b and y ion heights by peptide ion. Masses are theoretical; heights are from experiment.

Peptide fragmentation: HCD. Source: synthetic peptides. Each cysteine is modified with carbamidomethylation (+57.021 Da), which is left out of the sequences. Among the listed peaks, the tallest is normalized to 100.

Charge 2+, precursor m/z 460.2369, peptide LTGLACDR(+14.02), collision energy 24
- 189.135 5 [y1]
- 215.139 39 [b2]
- 268.118 2 [y4 2+]
- 272.160 11 [b3]
- 304.162 2 [y2]
- 324.660 3 [y5 2+]
- 353.171 3 [y6 2+]
- 385.245 3 [b4]
- 403.695 14 [y7 2+]
- 456.282 1 [b5]
- 464.192 18 [y3]
- 535.229 52 [y4]
- 648.313 9 [y5]
- 705.335 100 [y6]
- 806.383 26 [y7]

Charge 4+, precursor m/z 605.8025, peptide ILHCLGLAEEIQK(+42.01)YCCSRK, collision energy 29
- 147.113 8 [y1]
- 227.175 2 [b2]
- 347.689 7 [b6 2+]
- 364.234 9 [b3]
- 391.183 2 [y8 3+]
- 404.231 5 [b7 2+]
- 428.878 6 [y9 3+]
- 437.189 10 [y6 2+]
- 439.749 2 [b8 2+]
- 504.271 3 [b9 2+]
- 522.242 23 [y7 2+]
- 524.265 9 [b4]
- 550.277 8 [y4]
- 568.792 2 [b10 2+]
- 586.271 49 [y8 2+]
- 637.349 6 [b5]
- 642.813 66 [y9 2+]
- 694.370 75 [b6]
- 707.334 88 [y10 2+]
- 710.307 16 [y5]
- 732.012 3 [y17 3+]
- 771.856 100 [y11 2+]
- 863.916 7 [y13 2+]
- 873.371 28 [y6]
- 878.492 18 [b8]
- 892.427 8 [y14 2+]
- 1007.534 3 [b9]
- 1028.984 5 [y16 2+]
- 1043.476 22 [y7]
- 1136.577 6 [b10]
- 1171.535 14 [y8]

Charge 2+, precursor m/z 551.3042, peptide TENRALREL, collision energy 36
- 132.102 7 [y1]
- 231.098 27 [b2]
- 379.238 4 [y6 2+]
- 417.246 14 [y3]
- 421.236 30 [b7 2+]
- 436.259 100 [y7 2+]
- 485.757 16 [b8 2+]
- 500.780 9 [y8 2+]
- 501.242 14 [b4]
- 530.330 14 [y4]
- 572.279 7 [b5]
- 601.367 35 [y5]
- 685.363 19 [b6]

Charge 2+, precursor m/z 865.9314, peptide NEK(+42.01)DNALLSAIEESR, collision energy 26
- 175.119 5 [y1]
- 244.093 9 [b2]
- 262.151 14 [y2]
- 391.194 13 [y3]
- 414.198 37 [b3]
- 520.236 37 [y4]
- 529.225 13 [b4]
- 633.320 24 [y5]
- 643.268 6 [b5]
- 704.357 29 [y6]
- 714.305 28 [b6]
- 744.389 15 [y13 2+]
- 791.389 100 [y7]
- 808.910 2 [y14 2+]
- 827.389 13 [b7]
- 904.473 88 [y8]
- 940.473 8 [b8]
- 1017.557 65 [y9]
- 1027.505 4 [b9]
- 1088.595 25 [y10]
- 1098.543 3 [b10]
- 1202.638 27 [y11]
- 1211.627 3 [b11]
- 1317.664 48 [y12]
- 1469.712 1 [b13]
- 1487.770 14 [y13]

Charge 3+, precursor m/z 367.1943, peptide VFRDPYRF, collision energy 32
- 166.086 13 [y1]
- 259.640 3 [b4 2+]
- 291.655 3 [y4 2+]
- 322.187 13 [y2]
- 427.219 100 [y6 2+]
- 485.251 9 [y3]
- 500.754 65 [y7 2+]
- 518.272 3 [b4]
- 582.303 64 [y4]
- 697.330 11 [y5]

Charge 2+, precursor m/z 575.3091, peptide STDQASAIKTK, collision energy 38
- 147.113 55 [y1]
- 189.087 83 [b2]
- 248.160 85 [y2]
- 304.114 20 [b3]
- 376.255 100 [y3]
- 432.173 9 [b4]
- 489.340 38 [y4]
- 560.377 29 [y5]
- 647.409 94 [y6]
- 718.446 86 [y7]
- 846.504 17 [y8]
- 961.531 40 [y9]

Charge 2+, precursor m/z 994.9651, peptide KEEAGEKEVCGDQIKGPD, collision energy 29
- 231.098 17 [y2]
- 258.145 5 [b2]
- 288.119 28 [y3]
- 387.187 9 [b3]
- 416.214 95 [y4]
- 458.225 10 [b4]
- 515.246 6 [b5]
- 529.298 12 [y5]
- 644.289 24 [b6]
- 657.357 14 [y6]
- 666.790 11 [b12 2+]
- 730.820 48 [b13 2+]
- 766.357 3 [y14 2+]
- 772.384 23 [y7]
- 787.362 60 [b14 2+]
- 801.875 6 [y15 2+]
- 829.405 10 [y8]
- 851.409 100 [b15 2+]
- 866.396 18 [y16 2+]
- 879.920 98 [b16 2+]
- 901.426 14 [b8]
- 928.446 14 [b17 2+]
- 930.918 17 [y17 2+]
- 989.436 19 [y9]
- 1000.495 27 [b9]
- 1088.504 9 [y10]
- 1160.525 9 [b10]
- 1217.547 11 [y11]
- 1332.574 14 [b12]
- 1345.642 7 [y12]
- 1460.632 5 [b13]

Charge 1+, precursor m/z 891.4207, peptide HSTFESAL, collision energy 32
- 203.139 6 [y2]
- 225.098 100 [b2]
- 326.146 24 [b3]
- 473.214 28 [b4]
- 602.257 58 [b5]
- 689.289 23 [b6]
- 760.326 28 [b7]

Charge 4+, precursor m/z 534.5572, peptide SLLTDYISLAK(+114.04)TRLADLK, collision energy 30
- 147.113 6 [y1]
- 201.123 21 [b2]
- 260.197 29 [y2]
- 314.207 3 [b3]
- 414.922 2 [y10 3+]
- 415.255 2 [b4]
- 443.933 2 [y11 3+]
- 529.819 5 [y8 2+]
- 530.282 6 [b5]
- 565.338 29 [y9 2+]
- 621.880 18 [y10 2+]
- 645.702 3 [y16 3+]
- 665.396 100 [y11 2+]
- 693.345 11 [b6]
- 721.938 19 [y12 2+]
- 803.470 12 [y13 2+]
- 806.429 1 [b7]
- 816.494 2 [y7]
- 860.983 26 [y14 2+]
- 911.507 12 [y15 2+]
- 1129.669 2 [y9]